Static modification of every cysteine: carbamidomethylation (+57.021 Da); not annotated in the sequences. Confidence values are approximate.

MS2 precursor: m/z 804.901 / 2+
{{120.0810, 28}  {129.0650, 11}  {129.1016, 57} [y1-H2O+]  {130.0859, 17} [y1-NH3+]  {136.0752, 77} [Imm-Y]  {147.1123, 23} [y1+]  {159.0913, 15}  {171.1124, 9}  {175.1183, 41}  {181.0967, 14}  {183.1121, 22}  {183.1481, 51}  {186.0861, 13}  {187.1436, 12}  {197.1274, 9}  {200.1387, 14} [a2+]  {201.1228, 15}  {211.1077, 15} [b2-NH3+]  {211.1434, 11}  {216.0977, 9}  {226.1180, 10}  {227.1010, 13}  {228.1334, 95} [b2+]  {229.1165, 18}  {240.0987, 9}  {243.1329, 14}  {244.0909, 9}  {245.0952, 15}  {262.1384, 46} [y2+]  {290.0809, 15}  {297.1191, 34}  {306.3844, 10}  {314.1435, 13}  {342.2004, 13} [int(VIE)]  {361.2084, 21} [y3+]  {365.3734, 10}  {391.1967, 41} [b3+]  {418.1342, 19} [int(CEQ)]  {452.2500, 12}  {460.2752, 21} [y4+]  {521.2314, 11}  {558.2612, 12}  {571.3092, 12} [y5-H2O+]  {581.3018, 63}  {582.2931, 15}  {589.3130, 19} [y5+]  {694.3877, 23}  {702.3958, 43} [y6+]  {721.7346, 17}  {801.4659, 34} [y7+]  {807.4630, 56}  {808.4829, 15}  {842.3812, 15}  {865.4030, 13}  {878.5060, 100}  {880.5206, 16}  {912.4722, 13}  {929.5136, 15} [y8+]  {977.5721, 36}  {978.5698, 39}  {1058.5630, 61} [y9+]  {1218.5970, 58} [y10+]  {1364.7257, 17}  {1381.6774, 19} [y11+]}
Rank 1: LNYCEQVIEVVDK
Reliability: very high
Chemical formula: C70H113N17O24S; Monoisotopic mass: 1607.7865 Da; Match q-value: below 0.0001; Source protein: RMND1 (MEDL_59039, A0A8S3UWY1); Taxon: Mytilus edulis; Neutral mass: 1607.787 Da; Order not shown by the fragments: L1-N2

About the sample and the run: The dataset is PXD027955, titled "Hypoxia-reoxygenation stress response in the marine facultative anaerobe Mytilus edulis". Biological source: Mytilus edulis. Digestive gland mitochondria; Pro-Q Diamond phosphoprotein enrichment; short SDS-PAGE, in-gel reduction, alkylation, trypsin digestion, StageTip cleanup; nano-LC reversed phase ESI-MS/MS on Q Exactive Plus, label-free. Recorded for this sample: material: digestive gland mitochondria; extract: phosphoprotein enrichment; treatment: normoxic control. Digestion was done with trypsin.